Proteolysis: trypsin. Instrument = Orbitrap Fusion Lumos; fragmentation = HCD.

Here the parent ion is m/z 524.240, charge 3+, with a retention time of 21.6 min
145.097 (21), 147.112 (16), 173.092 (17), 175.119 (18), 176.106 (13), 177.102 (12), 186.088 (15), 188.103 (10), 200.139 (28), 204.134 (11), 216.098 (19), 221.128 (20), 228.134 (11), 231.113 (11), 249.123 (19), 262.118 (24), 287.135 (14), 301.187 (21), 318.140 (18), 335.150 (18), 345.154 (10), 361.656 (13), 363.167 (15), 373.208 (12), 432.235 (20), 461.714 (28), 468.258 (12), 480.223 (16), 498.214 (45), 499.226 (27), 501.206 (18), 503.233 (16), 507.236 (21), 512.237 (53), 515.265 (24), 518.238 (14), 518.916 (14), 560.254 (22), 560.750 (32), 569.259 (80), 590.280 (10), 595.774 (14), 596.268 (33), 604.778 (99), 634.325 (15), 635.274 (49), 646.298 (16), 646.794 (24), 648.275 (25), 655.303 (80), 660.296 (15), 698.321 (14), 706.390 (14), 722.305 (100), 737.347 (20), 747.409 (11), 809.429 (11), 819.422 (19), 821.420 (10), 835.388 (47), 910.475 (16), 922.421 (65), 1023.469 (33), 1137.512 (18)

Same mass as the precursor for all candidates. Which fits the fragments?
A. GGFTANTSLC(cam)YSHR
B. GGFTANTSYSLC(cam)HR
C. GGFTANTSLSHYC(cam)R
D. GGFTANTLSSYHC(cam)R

Option C.

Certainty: 99%
Ions assigned:
722.305	y5
604.778	y10++
655.303	y11++
569.259	y9++
922.421	y7
512.237	y8++
635.274	y4
835.388	y6
498.214	y3
1023.469	y8
596.268	y10-NH3++
560.750	y9-NH3++
461.714	y7++
262.118	b3
646.794	y11-NH3++
560.254	y9-H2O++
145.097	int. TA-CO
221.128	int. FT-CO
216.098	int. NT
249.123	int. FT
318.140	y4++
175.119	y1
1137.512	y9
335.150	y2
173.092	int. TA
503.233	y8-H2O++
646.298	y11-H2O++
186.088	int. AN
363.167	b4
518.238	prec-H2O+++
287.135	int. TAN
595.774	y10-H2O++
361.656	y5++
231.113	int. FT-H2O
345.154	b4-H2O
188.103	int. NT-CO